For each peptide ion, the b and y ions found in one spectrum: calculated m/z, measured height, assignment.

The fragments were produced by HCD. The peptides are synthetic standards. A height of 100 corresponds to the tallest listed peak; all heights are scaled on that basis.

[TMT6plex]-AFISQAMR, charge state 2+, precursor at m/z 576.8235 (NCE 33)
175.119  100 <y1>
301.207  45 <b1>
448.276  40 <b2>
561.360  35 <b3>
592.287  20 <y5>
648.392  20 <b4>
705.371  25 <y6>
776.450  45 <b5>
847.488  85 <b6>
852.440  65 <y7>
978.528  35 <b7>

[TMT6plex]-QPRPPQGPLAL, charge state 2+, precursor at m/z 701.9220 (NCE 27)
203.139  2 <y2>
358.229  100 <b1>
413.276  4 <y4>
467.277  9 <b6²⁺>
470.297  4 <y5>
495.788  6 <b7²⁺>
544.314  4 <b8²⁺>
600.856  36 <b9²⁺>
611.383  16 <b3>
636.375  89 <b10²⁺>
695.409  4 <y7>
792.461  20 <y8>
933.547  5 <b6>
1045.615  55 <y10>

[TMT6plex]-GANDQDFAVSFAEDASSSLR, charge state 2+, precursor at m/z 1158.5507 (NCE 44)
175.119  54 <y1>
287.192  37 <b1>
288.203  11 <y2>
358.229  28 <b2>
375.235  7 <y3>
462.267  8 <y4>
472.272  25 <b3>
549.299  7 <y5>
587.299  73 <b4>
620.336  79 <y6>
715.357  14 <b5>
735.363  13 <y7>
830.384  100 <b6>
864.406  2 <y8>
935.443  5 <y9>
977.453  33 <b7>
1048.490  26 <b8>
1082.511  4 <y10>
1147.558  7 <b9>
1169.543  7 <y11>
1268.612  3 <y12>
1339.649  4 <y13>
1486.717  14 <y14>

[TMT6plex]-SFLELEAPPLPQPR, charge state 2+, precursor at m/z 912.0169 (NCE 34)
272.172  14 <y2>
317.202  29 <b1>
464.271  36 <b2>
497.283  29 <y4>
577.355  43 <b3>
706.397  64 <b4>
707.420  21 <y6>
804.473  100 <y7>
819.481  36 <b5>
875.510  64 <y8>
948.524  71 <b6>
1004.552  29 <y9>
1019.561  79 <b7>
1117.636  36 <y10>
1246.679  29 <y11>
1326.751  7 <b10>
1359.763  14 <y12>
1506.832  14 <y13>

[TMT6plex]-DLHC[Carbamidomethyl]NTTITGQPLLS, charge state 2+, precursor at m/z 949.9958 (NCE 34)
110.071  5 <imm(H)>
219.134  23 <y2>
345.197  91 <b1>
429.271  57 <y4>
458.281  52 <b2>
536.258  100 <b7²⁺>
592.800  48 <b8²⁺>
595.340  89 <b3>
643.324  41 <b9²⁺>
671.835  48 <b10²⁺>
735.864  86 <b11²⁺>
755.371  34 <b4>
784.390  16 <b12²⁺>
869.414  43 <b5>
897.474  18 <b14²⁺>
970.461  32 <b6>
1071.509  39 <b7>
1184.593  25 <b8>
1285.641  14 <b9>
1342.662  20 <b10>
1470.721  34 <b11>

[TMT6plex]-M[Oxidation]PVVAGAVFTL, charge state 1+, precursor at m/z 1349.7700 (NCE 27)
377.206  64 <b1>
380.218  2 <y3>
474.258  2 <b2>
573.327  33 <b3>
607.345  1 <y6>
672.395  73 <b4>
678.382  3 <y7>
743.432  64 <b5>
777.451  3 <y8>
800.454  20 <b6>
871.491  69 <b7>
970.559  100 <b8>
973.572  35 <y10>
1117.628  53 <b9>
1218.675  40 <b10>

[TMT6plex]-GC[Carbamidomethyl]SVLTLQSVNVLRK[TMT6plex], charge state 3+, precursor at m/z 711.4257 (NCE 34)
266.692  7 <y2²⁺>
287.192  33 <b1>
323.234  7 <y3²⁺>
372.768  12 <y4²⁺>
376.276  100 <y1>
429.790  14 <y5²⁺>
447.222  31 <b2>
479.324  12 <y6²⁺>
522.840  24 <y7²⁺>
532.377  10 <y2>
534.254  42 <b3>
586.869  35 <y8²⁺>
633.323  100 <b4>
643.411  33 <y9²⁺>
645.461  13 <y3>
693.935  59 <y10²⁺>
744.529  7 <y4>
746.407  81 <b5>
750.477  60 <y11²⁺>
800.011  24 <y12²⁺>
843.527  32 <y13²⁺>
847.455  77 <b6>
858.572  23 <y5>
879.001  26 <b14²⁺>
923.543  20 <y14²⁺>
957.641  12 <y6>
960.539  35 <b7>
1044.673  30 <y7>
1088.597  15 <b8>
1172.731  24 <y8>
1285.815  12 <y9>
1386.863  14 <y10>
1499.947  8 <y11>

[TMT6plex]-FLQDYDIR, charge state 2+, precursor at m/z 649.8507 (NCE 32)
175.119  12 <y1>
288.203  100 <y2>
377.239  9 <b1>
490.323  7 <b2>
566.293  11 <y4>
618.381  5 <b3>
681.320  1 <y5>
733.408  21 <b4>
809.379  2 <y6>
896.472  3 <b5>
922.463  3 <y7>
1011.498  47 <b6>
1124.583  2 <b7>

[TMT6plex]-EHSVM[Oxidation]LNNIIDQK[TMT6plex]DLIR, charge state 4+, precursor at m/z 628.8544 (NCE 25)
341.690  33 <b4²⁺>
415.207  100 <b5²⁺>
528.771  33 <b7²⁺>
585.792  33 <b8²⁺>
615.374  100 <y8²⁺>
642.334  33 <b9²⁺>
671.916  33 <y9²⁺>
728.938  67 <y10²⁺>
785.959  100 <y11²⁺>
842.501  100 <y12²⁺>
916.019  100 <y13²⁺>

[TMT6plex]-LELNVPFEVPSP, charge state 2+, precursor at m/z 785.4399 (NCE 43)
116.071  22 <y1>
203.103  22 <y2>
300.155  17 <y3>
343.254  11 <b1>
472.297  30 <b2>
585.381  21 <b3>
699.424  100 <b4>
798.492  44 <b5>
895.545  2 <b6>
1042.613  3 <b7>
1171.656  5 <b8>

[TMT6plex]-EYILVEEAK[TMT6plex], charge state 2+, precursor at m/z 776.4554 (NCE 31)
359.213  70 <b1>
376.276  39 <y1>
447.313  58 <y2>
522.276  69 <b2>
576.355  47 <y3>
635.360  93 <b3>
705.398  94 <y4>
748.444  94 <b4>
804.466  80 <y5>
847.513  76 <b5>
917.551  100 <y6>
976.555  41 <b6>
1030.635  37 <y7>
1105.598  42 <b7>
1176.635  20 <b8>
1193.698  48 <y8>